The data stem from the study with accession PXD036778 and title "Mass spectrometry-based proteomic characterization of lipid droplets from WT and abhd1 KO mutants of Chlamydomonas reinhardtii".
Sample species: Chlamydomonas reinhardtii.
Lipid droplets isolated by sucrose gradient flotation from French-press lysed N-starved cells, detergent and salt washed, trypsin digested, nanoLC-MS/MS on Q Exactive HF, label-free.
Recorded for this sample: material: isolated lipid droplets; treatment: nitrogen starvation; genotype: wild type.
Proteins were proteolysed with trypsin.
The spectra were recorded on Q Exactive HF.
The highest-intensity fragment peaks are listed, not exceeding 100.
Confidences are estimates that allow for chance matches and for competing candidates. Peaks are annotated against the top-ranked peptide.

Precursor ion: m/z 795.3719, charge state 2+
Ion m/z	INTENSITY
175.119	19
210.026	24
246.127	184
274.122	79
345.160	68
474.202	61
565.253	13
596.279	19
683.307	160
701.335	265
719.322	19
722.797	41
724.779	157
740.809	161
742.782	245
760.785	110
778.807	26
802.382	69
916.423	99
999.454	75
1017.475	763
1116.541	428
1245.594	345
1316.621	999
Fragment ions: 175.119 = y1+, 701.335 = y5+, 802.382 = y6+, 916.423 = y7+, 1017.475 = y8+, 1116.541 = y9+, 1245.594 = y10+, 1316.621 = y11+, 274.122 = b2+, 345.160 = b3+, 474.202 = b4+, 999.454 = y8-H2O+, 246.127 = a2+
Best candidate: C(+57.02)IAEVTNTPWNER
Confidence in the match: 0.99
Formula: C67H104N20O23S; Calculated mass: 1588.7304 Da; Mass error: -0.7 ppm; Source protein: DUF1365-domain-containing protein (CHLRE_06g269300v5, A0A2K3DN87); Protein positions: 90-102; Protein's organism: Chlamydomonas reinhardtii; Precursor neutral mass: 1588.729 Da